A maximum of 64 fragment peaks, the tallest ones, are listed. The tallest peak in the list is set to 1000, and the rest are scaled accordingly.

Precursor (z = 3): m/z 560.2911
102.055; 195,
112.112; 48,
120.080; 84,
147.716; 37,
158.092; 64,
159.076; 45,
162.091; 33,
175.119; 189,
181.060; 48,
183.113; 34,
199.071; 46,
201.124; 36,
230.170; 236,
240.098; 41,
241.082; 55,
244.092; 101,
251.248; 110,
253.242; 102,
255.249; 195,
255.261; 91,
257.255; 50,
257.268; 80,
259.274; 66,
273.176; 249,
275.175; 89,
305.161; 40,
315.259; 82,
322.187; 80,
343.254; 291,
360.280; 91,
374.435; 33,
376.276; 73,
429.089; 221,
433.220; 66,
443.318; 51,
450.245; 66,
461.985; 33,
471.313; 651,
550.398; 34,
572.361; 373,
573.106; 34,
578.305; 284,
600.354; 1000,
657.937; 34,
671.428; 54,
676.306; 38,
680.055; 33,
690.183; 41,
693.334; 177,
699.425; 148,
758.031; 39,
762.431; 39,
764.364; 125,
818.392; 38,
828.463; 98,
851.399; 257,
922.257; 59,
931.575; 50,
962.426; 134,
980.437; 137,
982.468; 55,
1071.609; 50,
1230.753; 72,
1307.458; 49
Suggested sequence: (tmt)-LQEVESADQQFR, probability 0.99
Modified residues: a TMT 6/10/11-plex tag on the N-terminus
Precursor mass error: -0.6 ppm
Bond coverage: 11 of 11
Taxon: Cyprinodon variegatus
Residues whose order the peaks leave open: none
Ion assignments:
immonium E: 102.055
immonium F: 120.080
y1-NH3: 158.092
int SA: 159.076
y1: 175.119
whole tag: 230.170
int DQ: 244.092
y2-NH3: 305.161
a1: 315.259
y2: 322.187
b1: 343.254
y3-NH3: 433.220
a2: 443.318
y3: 450.245
b2: 471.313
a3: 572.361
y4: 578.305
b3: 600.354
a4: 671.428
y5-NH3: 676.306
y5: 693.334
b4: 699.425
y6: 764.364
b5: 828.463
y7: 851.399
y8-H2O: 962.426
y8: 980.437

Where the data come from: organism=Cyprinodon variegatus. Experimental condition: run type: fraction series; material: liver; sex: male; TMT mix: 5 ethinyl estradiol 100 ng/L pools and 5 solvent control (DMSO) pools; time: 7 days exposure. Peptides were generated by digestion with trypsin. Mass spectrometer: LTQ Orbitrap Elite.